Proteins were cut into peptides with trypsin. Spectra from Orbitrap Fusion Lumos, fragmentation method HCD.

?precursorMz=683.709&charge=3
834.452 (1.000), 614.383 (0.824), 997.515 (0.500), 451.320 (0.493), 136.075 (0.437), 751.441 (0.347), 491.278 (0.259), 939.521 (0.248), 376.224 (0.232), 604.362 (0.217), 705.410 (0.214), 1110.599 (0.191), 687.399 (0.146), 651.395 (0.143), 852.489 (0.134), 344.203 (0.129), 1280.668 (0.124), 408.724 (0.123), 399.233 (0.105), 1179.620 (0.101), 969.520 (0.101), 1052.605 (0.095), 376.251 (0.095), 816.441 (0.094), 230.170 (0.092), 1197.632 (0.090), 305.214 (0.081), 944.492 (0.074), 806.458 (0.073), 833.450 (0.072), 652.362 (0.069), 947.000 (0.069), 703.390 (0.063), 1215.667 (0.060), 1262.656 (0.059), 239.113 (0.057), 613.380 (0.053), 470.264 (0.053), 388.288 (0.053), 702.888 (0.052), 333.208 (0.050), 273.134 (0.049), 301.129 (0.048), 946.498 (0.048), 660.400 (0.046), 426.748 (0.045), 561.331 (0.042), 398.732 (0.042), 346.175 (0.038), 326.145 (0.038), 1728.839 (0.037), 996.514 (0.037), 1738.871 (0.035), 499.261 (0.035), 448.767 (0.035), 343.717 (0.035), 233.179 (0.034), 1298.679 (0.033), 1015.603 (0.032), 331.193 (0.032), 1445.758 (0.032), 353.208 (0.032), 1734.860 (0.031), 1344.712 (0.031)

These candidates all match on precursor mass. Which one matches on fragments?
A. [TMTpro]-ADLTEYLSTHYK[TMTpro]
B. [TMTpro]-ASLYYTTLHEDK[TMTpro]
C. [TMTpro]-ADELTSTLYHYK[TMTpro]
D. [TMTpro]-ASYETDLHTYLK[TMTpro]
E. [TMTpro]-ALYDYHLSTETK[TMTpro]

A fits best. Looking at matched b and y ions, we get 21 for A, 2 for B, 9 for C, 2 for D and 2 for E.

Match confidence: 99%
Annotation: 834.452 [b5] | 614.383 [y2] | 997.515 [b6] | 451.320 [y1] | 136.075 [Y immonium] | 751.441 [y3] | 491.278 [b2] | 939.521 [y5] | 376.224 [y3++] | 604.362 [b3] | 705.410 [b4] | 1110.599 [b7] | 687.399 [b4-H2O] | 852.489 [y4] | 1280.668 [b9-H2O] | 1179.620 [b8-H2O] | 969.520 [a6] | 1052.605 [y6] | 376.251 [b1] | 816.441 [b5-H2O] | 1197.632 [b8] | 305.214 [tag ion] | 806.458 [a5] | 1215.667 [y7] | 239.113 [int TH] | 470.264 [y5++] | 273.134 [int HY-CO] | 301.129 [int HY] | 426.748 [y4++] | 326.145 [int STH] | 1298.679 [b9] | 1445.758 [y9] | 1344.712 [y8]